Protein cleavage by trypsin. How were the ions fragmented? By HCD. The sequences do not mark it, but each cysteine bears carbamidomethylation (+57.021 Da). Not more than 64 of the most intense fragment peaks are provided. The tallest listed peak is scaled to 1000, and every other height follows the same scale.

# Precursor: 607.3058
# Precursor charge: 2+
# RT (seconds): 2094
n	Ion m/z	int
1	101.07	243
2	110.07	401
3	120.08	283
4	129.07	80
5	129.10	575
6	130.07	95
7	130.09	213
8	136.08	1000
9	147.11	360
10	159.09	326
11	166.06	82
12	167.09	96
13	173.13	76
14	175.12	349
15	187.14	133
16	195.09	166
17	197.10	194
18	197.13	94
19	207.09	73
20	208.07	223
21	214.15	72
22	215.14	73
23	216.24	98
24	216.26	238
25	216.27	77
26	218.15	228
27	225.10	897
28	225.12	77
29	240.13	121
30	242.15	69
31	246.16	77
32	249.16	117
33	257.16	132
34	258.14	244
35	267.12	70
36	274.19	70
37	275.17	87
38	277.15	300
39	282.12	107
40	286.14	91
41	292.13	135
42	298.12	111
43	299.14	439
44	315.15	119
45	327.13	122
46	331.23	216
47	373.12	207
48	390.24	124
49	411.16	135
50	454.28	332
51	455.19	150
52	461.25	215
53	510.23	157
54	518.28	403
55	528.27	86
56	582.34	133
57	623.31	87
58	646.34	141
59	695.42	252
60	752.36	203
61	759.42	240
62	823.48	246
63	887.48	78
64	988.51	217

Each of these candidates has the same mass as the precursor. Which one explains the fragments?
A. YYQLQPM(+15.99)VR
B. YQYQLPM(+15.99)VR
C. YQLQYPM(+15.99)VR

Answer: A
How many b and y ions match? 8 for A, 6 for B and 4 for C.

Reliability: 0.99
Fragment assignments: y1 +R 175.12, y2 +V 274.19, y4 +PM(+15.99) 518.28, y5 +Q 646.34, y6 +L 759.42, y7 +Q 887.48, b2 +YY 327.13, b3 +Q 455.19, y2-NH3 257.16, y4-CH4SO 454.28, y5-CH4SO 582.34, y6-CH4SO 695.42, y7-CH4SO 823.48, a2 299.14, Q immonium 101.07, Y immonium 136.08